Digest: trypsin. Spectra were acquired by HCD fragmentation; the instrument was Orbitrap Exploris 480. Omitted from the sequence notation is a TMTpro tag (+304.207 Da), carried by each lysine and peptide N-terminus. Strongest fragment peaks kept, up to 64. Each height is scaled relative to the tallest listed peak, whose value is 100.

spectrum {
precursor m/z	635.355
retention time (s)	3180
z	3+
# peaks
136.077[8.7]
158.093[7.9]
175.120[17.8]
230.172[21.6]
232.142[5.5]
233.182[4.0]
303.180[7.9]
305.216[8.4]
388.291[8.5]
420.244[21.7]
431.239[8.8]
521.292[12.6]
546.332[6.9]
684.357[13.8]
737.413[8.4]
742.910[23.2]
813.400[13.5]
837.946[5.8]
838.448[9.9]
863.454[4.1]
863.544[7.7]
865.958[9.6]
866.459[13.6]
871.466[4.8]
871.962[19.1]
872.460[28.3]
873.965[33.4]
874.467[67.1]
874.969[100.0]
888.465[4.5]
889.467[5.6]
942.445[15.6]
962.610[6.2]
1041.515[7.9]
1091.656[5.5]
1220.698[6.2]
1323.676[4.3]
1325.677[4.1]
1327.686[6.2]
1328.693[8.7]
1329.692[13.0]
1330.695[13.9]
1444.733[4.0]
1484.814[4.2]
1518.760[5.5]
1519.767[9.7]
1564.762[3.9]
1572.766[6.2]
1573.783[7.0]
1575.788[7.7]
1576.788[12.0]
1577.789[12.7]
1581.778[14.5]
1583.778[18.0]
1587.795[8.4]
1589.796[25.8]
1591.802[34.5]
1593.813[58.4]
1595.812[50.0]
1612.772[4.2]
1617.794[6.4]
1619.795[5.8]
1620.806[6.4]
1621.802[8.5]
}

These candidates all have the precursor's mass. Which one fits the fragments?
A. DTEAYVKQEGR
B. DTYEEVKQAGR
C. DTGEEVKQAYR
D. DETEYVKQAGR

Option B. The counts of b and y ions that match are 6 for A, 18 for B, 5 for C and 12 for D.

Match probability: 99%
Interpreted peaks: y1 (175.120), y2 (232.142), y3 (303.180), y4 (431.239), y5 (863.544), y6 (962.610), y7 (1091.656), y7++ (546.332), y8 (1220.698), y10 (1484.814), y10++ (742.910), b1 (420.244), b2 (521.292), b3 (684.357), b4 (813.400), b5 (942.445), b6 (1041.515), b7++ (737.413), y1-NH3 (158.093), immonium Y (136.077), intact tag (305.216)